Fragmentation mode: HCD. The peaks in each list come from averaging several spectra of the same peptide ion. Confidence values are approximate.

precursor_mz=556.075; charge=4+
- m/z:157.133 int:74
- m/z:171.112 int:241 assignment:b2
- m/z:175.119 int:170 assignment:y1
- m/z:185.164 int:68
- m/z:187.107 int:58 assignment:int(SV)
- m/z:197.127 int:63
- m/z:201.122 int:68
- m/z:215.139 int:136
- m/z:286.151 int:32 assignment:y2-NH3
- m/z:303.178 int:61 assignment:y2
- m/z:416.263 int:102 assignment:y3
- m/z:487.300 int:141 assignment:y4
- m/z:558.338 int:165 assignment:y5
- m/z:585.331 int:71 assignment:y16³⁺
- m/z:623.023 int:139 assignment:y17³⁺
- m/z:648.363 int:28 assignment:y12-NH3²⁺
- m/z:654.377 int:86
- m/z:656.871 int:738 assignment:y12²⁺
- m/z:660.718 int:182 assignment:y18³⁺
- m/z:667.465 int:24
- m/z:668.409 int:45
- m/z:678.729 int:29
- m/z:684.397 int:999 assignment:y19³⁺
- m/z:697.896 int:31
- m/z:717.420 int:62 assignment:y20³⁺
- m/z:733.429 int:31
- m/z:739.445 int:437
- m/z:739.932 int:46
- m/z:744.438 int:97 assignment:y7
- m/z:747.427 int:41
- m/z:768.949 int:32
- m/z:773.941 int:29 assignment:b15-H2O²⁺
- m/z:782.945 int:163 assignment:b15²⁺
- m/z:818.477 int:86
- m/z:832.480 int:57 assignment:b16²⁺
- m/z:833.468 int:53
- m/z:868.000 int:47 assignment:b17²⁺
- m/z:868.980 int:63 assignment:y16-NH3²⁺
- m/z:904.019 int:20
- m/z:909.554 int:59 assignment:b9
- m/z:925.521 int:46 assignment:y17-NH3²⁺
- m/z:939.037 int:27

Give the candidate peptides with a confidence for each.
AVALLAVRDPLRSDSVAALQR
Estimated confidence: high
Next best: n/a